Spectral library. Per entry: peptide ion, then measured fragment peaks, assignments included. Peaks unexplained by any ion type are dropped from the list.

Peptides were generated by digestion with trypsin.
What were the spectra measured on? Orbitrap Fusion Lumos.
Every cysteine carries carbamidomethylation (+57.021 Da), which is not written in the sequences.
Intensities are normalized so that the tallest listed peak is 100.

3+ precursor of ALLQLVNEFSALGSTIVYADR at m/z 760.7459
157.134 13% a2
175.119 14% y1
185.129 17% b2
242.150 7% internal LQ
355.234 7% internal LLQ
361.184 13% y3
426.272 14% b4
524.247 33% y4
623.316 68% y5
638.425 19% b6
736.400 28% y6
837.449 22% y7
881.509 8% b8
924.480 30% y8
963.490 10% y9-H2O
981.501 100% y9
1094.584 10% y10
1095.589 12% y10 iso1
1097.597 11% b10-H2O
1168.638 11% b11-H2O
1234.649 6% y12-H2O
1252.652 14% y12
Confidence: 0.99

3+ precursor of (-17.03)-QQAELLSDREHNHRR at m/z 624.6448
175.119 26% y1
201.088 10% internal AE
240.098 29% b2
311.135 26% b3
360.194 30% y5++
440.179 20% b4
494.252 11% y7-NH3++
502.767 44% y7++
553.262 12% b5
595.285 29% y9-NH3++
603.797 23% y9++
618.643 56% prec-H2O+++
618.974 100% prec-NH3+++
651.334 11% y10-H2O++
651.829 14% y10-NH3++
652.326 16% y10-NH3++ iso1
708.370 18% y11-NH3++
781.403 13% y12++
808.408 14% y13-NH3++
808.908 17% y13-NH3++ iso1
816.919 11% y13++
849.410 34% b14++
1125.551 9% a10
1153.554 11% b10
Confidence: 0.99

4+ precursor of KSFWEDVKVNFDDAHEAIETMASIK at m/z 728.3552
159.092 29% imm W
198.124 25% b2-H2O
209.104 27% internal AH
347.230 25% y3
606.955 42% b15+++
615.316 79% y11++
650.355 37% y6
650.833 47% y12++
779.398 89% y7
793.355 89% b6
839.397 37% y15++
841.399 28% b14++
892.423 49% b7
892.482 60% y8
896.418 55% y16++
928.108 31% y24+++
945.953 71% y17++
963.520 100% y9
1092.565 53% y10
1117.044 23% y20++
Confidence: 0.99